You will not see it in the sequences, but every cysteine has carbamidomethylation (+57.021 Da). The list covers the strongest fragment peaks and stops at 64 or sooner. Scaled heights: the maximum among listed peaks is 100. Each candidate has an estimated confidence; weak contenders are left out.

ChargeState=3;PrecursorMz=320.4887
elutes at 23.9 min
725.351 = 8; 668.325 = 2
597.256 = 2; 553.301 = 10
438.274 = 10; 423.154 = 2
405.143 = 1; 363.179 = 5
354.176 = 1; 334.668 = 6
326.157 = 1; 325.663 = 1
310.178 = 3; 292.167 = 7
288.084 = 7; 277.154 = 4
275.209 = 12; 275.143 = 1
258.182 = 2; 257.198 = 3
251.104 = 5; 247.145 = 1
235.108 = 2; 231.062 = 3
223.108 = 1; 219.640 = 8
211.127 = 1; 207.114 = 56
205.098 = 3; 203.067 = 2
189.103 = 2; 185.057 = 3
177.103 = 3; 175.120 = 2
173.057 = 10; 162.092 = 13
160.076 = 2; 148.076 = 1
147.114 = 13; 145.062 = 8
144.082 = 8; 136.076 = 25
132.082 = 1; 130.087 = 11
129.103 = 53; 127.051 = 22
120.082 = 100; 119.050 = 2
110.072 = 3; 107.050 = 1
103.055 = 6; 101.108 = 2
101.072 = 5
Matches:
1. SFGDDYKK, 0.99
PTMs: none
Monoisotopic mass: 958.4396 Da
Error: +4.8 ppm
Backbone bonds with an ion: 6 of 7
Protein match: very-long-chain enoyl-CoA reductase (TSC13, A0A1D8PCD8)
Labelled peaks: immonium F = 120.082, a2 = 207.114, y1-H2O = 129.103, immonium Y = 136.076, y1 = 147.114, y2 = 275.209, y1-NH3 = 130.087, y3 = 438.274, int(GD) = 173.057, y4 = 553.301, int(GD-CO) = 145.062, y3^2+ = 219.640, y6 = 725.351, int(GDD) = 288.084, int(YK) = 292.167, y5^2+ = 334.668, y6^2+ = 363.179, y4^2+ = 277.154, int(FG-CO) = 177.103, y2-H2O = 257.198, int(DD) = 231.062, int(FG) = 205.098, y5 = 668.325, y2-NH3 = 258.182, b2 = 235.108, int(DD-CO) = 203.067, immonium K = 101.108, y5-H2O^2+ = 325.663, y5-NH3^2+ = 326.157, y3-NH3^2+ = 211.127, y6-H2O^2+ = 354.176

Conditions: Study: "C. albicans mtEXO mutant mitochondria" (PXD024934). Organism of origin: Candida albicans. Sample conditions: material: isolated mitochondria; extract: FASP trypsin digest. Proteolytic enzyme: trypsin. These are HCD spectra acquired on LTQ Orbitrap Elite.